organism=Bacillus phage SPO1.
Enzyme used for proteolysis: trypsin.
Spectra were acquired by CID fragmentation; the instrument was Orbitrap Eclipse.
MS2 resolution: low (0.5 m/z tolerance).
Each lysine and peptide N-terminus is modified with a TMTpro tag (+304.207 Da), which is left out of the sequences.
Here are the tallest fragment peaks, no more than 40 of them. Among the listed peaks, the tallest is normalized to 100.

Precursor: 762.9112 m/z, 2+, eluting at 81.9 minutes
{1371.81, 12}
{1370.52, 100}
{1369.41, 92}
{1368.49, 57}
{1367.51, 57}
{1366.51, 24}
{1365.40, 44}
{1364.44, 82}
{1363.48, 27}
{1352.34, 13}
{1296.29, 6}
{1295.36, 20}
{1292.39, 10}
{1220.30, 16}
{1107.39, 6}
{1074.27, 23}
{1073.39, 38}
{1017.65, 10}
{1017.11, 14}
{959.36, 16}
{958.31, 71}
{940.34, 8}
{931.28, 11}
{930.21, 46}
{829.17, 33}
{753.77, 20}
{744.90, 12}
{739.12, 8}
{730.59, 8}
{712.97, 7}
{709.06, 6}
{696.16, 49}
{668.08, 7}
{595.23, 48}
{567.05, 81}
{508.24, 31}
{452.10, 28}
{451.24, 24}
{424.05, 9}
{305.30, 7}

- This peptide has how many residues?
  8 residues in total.

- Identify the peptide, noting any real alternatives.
  FDEAYSGK [99%]

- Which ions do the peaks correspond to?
  424.05 [a1+] | 451.24 [y1+] | 452.10 [b1+] | 508.24 [y2+] | 567.05 [b2+] | 595.23 [y3+] | 668.08 [a3+] | 696.16 [b3+] | 739.12 [a4+] | 753.77 [precursor-H2O++] | 829.17 [y5+] | 930.21 [b5+] | 931.28 [b5+ iso1] | 940.34 [y6-H2O+] | 958.31 [y6+] | 959.36 [y6+ iso1] | 1017.11 [b6+] | 1073.39 [y7+]

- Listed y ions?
  y1, y2, y3, y5, y6 and y7.

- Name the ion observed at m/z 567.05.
  The peak at m/z 567.05 belongs to b2+, i.e. the first 2 residues (FD), charge 1+.

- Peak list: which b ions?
  b1, b2, b3, b5 and b6.

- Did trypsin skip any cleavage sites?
  Missed cleavages: none.